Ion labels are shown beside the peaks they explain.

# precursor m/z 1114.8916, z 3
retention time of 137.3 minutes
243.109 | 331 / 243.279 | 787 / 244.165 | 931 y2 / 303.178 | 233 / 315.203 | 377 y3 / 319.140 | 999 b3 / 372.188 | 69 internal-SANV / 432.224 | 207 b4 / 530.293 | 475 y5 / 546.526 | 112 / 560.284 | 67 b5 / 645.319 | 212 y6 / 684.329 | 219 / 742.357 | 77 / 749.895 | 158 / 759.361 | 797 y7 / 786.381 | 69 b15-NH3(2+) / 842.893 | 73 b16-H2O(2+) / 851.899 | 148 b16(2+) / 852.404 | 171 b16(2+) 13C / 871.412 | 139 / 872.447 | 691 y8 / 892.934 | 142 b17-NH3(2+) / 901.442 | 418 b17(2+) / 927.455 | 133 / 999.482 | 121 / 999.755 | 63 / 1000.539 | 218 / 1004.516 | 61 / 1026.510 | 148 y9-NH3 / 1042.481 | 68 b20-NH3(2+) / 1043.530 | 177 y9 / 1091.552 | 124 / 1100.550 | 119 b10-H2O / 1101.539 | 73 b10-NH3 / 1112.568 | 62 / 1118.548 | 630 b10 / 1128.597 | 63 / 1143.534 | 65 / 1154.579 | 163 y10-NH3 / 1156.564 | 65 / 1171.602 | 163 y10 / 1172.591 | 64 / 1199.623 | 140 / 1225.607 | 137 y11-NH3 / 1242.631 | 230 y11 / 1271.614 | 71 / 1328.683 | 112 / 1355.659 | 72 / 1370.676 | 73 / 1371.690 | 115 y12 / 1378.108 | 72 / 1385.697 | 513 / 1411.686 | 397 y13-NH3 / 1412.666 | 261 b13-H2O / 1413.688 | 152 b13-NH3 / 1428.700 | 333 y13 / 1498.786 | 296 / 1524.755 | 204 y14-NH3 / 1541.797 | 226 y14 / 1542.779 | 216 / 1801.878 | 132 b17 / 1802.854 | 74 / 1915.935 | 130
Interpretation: NGFIQSLKDDPSQSANVLGEAQK[Carbamyl]LNDSQAPK (very likely)
Theoretical neutral mass: 3341.6488 Da
Cleavages seen: 17 of 30
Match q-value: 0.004
Observed mass: 3341.653 Da
Residues the ladder does not order: N1-F3, S6-D10, P11-N16, S27-Q28, P30-K31

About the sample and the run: Sample organism: Arabidopsis thaliana. Conditions of this sample: material: seedling nuclei; time: 10 days old; treatment: GFP immunoprecipitation; extract: anti-GFP pull-down of cross-linked nuclear extract. The sample was digested using trypsin. Instrument: Q Exactive (fragmentation by HCD).